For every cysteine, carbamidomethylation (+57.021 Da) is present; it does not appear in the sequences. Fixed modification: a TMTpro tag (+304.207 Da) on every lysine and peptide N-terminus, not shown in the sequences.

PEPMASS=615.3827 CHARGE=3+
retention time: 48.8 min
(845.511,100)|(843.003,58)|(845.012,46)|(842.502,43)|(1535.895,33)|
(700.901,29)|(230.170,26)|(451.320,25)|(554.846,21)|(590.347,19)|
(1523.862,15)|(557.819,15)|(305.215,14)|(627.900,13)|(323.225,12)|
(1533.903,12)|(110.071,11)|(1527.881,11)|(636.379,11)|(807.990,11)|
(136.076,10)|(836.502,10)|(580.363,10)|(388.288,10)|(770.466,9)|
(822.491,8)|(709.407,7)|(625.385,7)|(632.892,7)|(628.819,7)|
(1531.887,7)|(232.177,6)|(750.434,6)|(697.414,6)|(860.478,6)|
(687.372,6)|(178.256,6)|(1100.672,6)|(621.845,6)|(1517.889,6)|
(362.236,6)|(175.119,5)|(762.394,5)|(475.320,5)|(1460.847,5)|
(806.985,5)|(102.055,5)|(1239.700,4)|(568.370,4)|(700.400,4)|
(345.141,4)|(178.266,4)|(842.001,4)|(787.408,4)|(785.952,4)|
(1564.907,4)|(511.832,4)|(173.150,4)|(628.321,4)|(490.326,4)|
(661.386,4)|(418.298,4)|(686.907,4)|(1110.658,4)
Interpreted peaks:
| m/z | ion |
|---|---|
| 451.320 | y1 |
| 580.363 | y2 |
| 709.407 | y3 |
| 822.491 | y4 |
| 627.900 | y5^2+ |
| 362.236 | b1 |
| 475.320 | b2 |
| 590.347 | b3 |
| 511.832 | b4^2+ |
| 568.370 | b5^2+ |
| 632.892 | b6^2+ |
| 697.414 | b7^2+ |
| 102.055 | E immonium |
| 305.215 | tag ion |
Likeliest peptide: GLDKLEEK (fairly high)
Theoretical neutral mass: 1843.1236 Da; Error: +1.4 ppm; Bonds covered: 7 of 7; Protein match: Perilipin-5 (Plin5, Q8BVZ1); Observed mass: 1843.126 Da; Residues the ladder does not order: none

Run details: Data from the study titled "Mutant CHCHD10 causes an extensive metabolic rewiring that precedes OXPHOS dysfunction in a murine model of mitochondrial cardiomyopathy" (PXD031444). The sample was prepared from Mus musculus. The sample: material: heart. Proteolytic enzyme: trypsin. The instrument was Orbitrap Fusion Lumos, and the fragmentation method was HCD.